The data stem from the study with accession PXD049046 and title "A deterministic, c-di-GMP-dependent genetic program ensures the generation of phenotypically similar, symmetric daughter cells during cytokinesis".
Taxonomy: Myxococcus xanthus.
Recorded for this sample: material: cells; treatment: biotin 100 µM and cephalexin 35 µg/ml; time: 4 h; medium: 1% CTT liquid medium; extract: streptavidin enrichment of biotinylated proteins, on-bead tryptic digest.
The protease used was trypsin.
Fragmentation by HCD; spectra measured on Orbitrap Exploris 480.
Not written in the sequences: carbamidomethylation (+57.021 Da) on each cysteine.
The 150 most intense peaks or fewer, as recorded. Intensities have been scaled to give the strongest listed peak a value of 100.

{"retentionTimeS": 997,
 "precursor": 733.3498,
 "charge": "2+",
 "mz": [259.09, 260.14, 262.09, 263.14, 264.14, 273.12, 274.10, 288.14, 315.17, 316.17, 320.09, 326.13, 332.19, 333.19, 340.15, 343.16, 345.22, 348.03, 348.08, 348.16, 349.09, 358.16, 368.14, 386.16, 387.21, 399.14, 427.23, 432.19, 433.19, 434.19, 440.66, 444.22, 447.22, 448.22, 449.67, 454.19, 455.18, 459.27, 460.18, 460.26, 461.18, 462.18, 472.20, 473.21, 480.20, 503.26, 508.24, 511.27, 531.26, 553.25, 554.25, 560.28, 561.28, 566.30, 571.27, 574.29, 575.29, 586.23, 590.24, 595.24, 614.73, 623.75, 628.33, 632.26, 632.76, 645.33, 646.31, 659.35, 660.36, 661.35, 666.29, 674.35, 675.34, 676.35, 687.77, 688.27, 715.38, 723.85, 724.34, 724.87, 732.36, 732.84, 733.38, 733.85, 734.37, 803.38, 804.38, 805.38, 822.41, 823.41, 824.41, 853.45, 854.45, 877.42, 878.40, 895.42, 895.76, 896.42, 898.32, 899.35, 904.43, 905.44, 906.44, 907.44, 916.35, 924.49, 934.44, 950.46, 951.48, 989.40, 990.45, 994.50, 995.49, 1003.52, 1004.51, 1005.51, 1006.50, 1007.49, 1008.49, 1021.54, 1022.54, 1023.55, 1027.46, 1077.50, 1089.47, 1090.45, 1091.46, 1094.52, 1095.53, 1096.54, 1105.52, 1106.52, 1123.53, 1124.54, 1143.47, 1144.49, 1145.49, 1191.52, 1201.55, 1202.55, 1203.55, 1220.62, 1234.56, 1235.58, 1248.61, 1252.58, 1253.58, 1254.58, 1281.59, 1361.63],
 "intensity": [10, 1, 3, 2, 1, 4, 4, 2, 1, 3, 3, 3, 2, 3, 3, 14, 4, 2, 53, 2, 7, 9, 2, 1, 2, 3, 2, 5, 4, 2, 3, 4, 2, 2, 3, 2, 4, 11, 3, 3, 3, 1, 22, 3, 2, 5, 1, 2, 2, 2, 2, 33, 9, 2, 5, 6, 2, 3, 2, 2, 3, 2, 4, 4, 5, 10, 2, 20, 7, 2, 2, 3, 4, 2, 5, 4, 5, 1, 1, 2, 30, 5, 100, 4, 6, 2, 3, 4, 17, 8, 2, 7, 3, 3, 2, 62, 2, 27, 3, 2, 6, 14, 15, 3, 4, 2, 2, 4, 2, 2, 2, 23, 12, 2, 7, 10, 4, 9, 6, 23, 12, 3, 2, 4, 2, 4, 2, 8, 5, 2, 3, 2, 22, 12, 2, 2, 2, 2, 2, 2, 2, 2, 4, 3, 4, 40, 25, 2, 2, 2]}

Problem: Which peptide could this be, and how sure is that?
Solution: {"NVEEVYSADNGLR": "high, 99%"}

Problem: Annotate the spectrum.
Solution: 345.22 (y3); 459.27 (y4); 574.29 (y5); 645.33 (y6); 895.42 (y8); 448.22 (y8++); 994.50 (y9); 1123.53 (y10); 1252.58 (y11); 343.16 (b3); 472.20 (b4); 571.27 (b5); 877.42 (y8-H2O); 878.40 (y8-NH3); 1105.52 (y10-H2O); 326.13 (b3-NH3); 454.19 (b4-H2O); 455.18 (b4-NH3); 554.25 (b5-NH3); 315.17 (a3); 724.34 (prec-H2O++); 340.15 (int. VEE-H2O); 358.16 (int. VEE); 473.21 (b4 isotope); 575.29 (y5 isotope); 896.42 (y8 isotope); 995.49 (y9 isotope); 1106.52 (y10-H2O isotope); 1124.54 (y10 isotope); 1253.58 (y11 isotope); 1254.58 (y11 2nd isotope)
Likely also present: SEGWVTEGAVDNAK, 2+, precursor 731.84. Ions: 274.10 (b3); 332.19 (y3); 447.22 (y4); 460.18 (b4); 674.35 (y7)